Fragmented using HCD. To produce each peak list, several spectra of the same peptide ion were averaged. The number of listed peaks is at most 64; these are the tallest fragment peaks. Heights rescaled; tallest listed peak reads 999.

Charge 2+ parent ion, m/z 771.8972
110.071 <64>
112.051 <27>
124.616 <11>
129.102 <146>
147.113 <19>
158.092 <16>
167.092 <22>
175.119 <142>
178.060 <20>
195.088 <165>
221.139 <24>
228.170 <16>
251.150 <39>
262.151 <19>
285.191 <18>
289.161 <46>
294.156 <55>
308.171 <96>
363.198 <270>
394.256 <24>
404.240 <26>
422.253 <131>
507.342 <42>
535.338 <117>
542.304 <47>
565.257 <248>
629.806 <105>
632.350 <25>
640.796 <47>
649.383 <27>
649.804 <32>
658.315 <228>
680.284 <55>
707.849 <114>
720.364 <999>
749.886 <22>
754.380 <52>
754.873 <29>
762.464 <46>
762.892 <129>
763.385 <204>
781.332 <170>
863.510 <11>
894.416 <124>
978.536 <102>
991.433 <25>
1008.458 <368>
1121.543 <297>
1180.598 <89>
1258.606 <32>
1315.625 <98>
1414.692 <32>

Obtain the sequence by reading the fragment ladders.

For the precursor at m/z 771.8972 in charge state 2+, the neutral mass is 1541.780 Da.

The y ions, taken from the C-terminus, build up from water plus a proton (19.018):
y1 175.119: +156.101 = R
y2 262.151: +87.032 = S
y3 363.198: +101.047 = T
y5 565.257: +202.059 = tentatively A + M, or C + V, or D + S, order unknown
y6 680.284: +115.027 = D
y7 781.332: +101.048 = T
y8 894.416: +113.084 = L/I
y9 1008.458: +114.042 = N
y10 1121.543: +113.085 = L/I
y11 1258.606: +137.063 = H
y12 1315.625: +57.019 = G
y13 1414.692: +99.067 = V
From the final y ion to the full peptide (MH+): 128.10 = K

b-ion ladder, read starting at the N-terminus, from a single proton (1.007):
b2 228.170: +227.163 = tentatively K + V, order unknown
b3 285.191: +57.021 = G
b4 422.253: +137.062 = H
b5 535.338: +113.085 = L/I
b6 649.383: +114.045 = N
b7 762.464: +113.081 = L/I
b8 863.510: +101.046 = T
b9 978.536: +115.026 = D
b11 1180.598: +202.062 = tentatively A + M, or C + V, or D + S, order unknown
Remainder from the last b ion to MH+ minus water: 344.18 = a gap, left open

What the steps support is KVGHLNLTD<gap 202.062>TSR; they leave the rest open. Read L as L or I.

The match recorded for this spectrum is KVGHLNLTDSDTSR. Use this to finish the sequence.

- SD: calculated 202.059, observed 202.062
The peptide's calculated mass is 1541.780 Da.

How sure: 99%
Ions assigned:
m/z 175.119: y_1 +R
m/z 262.151: y_2 +S
m/z 363.198: y_3 +T
m/z 565.257: y_5 +SD
m/z 680.284: y_6 +D
m/z 781.332: y_7 +T
m/z 894.416: y_8 +L
m/z 1008.458: y_9 +N
m/z 1121.543: y_10 +L
m/z 1258.606: y_11 +H
m/z 629.806: y_11^2
m/z 1315.625: y_12 +G
m/z 658.315: y_12^2
m/z 1414.692: y_13 +V
m/z 707.849: y_13^2
m/z 228.170: b_2 +KV
m/z 285.191: b_3 +G
m/z 422.253: b_4 +H
m/z 535.338: b_5 +L
m/z 649.383: b_6 +N
m/z 762.464: b_7 +L
m/z 863.510: b_8 +T
m/z 978.536: b_9 +D
m/z 1180.598: b_11 +SD
m/z 158.092: y_1-NH3
m/z 991.433: y_9-NH3
m/z 649.804: y_12-NH3^2
m/z 404.240: b_4-H2O
m/z 632.350: b_6-NH3
m/z 394.256: a_4
m/z 507.342: a_5
m/z 762.892: prec-H2O^2
m/z 763.385: prec-NH3^2
m/z 167.092: int(GH-CO)
m/z 195.088: int(GH)
m/z 251.150: int(HL)
m/z 294.156: int(VGH)
m/z 308.171: int(GHL)
m/z 110.071: imm H